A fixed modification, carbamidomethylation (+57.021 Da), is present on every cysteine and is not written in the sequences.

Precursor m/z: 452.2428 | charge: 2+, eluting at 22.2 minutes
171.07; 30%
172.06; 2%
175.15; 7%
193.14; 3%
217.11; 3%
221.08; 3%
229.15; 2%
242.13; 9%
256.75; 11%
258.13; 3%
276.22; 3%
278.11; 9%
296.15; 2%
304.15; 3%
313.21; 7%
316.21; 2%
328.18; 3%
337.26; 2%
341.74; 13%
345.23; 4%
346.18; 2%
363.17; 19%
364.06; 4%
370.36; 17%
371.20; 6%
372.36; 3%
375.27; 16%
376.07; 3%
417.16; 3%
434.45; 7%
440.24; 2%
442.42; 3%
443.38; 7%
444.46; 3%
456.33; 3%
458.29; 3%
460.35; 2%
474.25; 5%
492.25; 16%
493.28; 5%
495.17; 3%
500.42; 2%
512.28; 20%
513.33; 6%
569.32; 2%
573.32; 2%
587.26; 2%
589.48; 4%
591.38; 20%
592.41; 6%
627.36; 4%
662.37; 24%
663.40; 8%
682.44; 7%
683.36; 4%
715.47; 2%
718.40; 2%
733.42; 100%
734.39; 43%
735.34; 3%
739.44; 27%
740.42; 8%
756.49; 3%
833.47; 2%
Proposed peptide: AVAAVESEK, probability 99%
Mods: none; Calculated mass: 902.4709 Da; Error: +0.1 ppm; Bonds covered: 6 of 8; Order taken from the database: A1-V2, E8-K9
What each peak is:
171.07; 30% b2
172.06; 2% n/a
175.15; 7% n/a
193.14; 3% n/a
217.11; 3% n/a
221.08; 3% n/a
229.15; 2% n/a
242.13; 9% b3
256.75; 11% n/a
258.13; 3% y2-H2O
276.22; 3% y2
278.11; 9% n/a
296.15; 2% n/a
304.15; 3% n/a
313.21; 7% b4
316.21; 2% n/a
328.18; 3% n/a
337.26; 2% n/a
341.74; 13% n/a
345.23; 4% y3-H2O
346.18; 2% n/a
363.17; 19% y3
364.06; 4% y3 isotope
370.36; 17% n/a
371.20; 6% n/a
372.36; 3% n/a
375.27; 16% n/a
376.07; 3% n/a
417.16; 3% n/a
434.45; 7% n/a
440.24; 2% n/a
442.42; 3% n/a
443.38; 7% n/a
444.46; 3% n/a
456.33; 3% n/a
458.29; 3% n/a
460.35; 2% n/a
474.25; 5% y4-H2O
492.25; 16% y4
493.28; 5% y4 isotope
495.17; 3% n/a
500.42; 2% n/a
512.28; 20% n/a
513.33; 6% n/a
569.32; 2% n/a
573.32; 2% y5-H2O
587.26; 2% n/a
589.48; 4% n/a
591.38; 20% y5
592.41; 6% y5 isotope
627.36; 4% n/a
662.37; 24% y6
663.40; 8% y6 isotope
682.44; 7% n/a
683.36; 4% n/a
715.47; 2% y7-H2O
718.40; 2% n/a
733.42; 100% y7
734.39; 43% y7 isotope
735.34; 3% n/a
739.44; 27% b8-H2O
740.42; 8% b8-H2O isotope
756.49; 3% n/a
833.47; 2% n/a

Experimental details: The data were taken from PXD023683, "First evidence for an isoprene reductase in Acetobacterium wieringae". Experimental condition: organism: enrichment culture (Acetobacterium wieringae and Comamonas sp.); material: cells; medium: H2/bicarbonate minimal medium; treatment: isoprene; time: 10 days. Proteolytic enzyme: trypsin. Instrument: Orbitrap Fusion Lumos, HCD. Fragment m/z values are accurate only to about 0.5.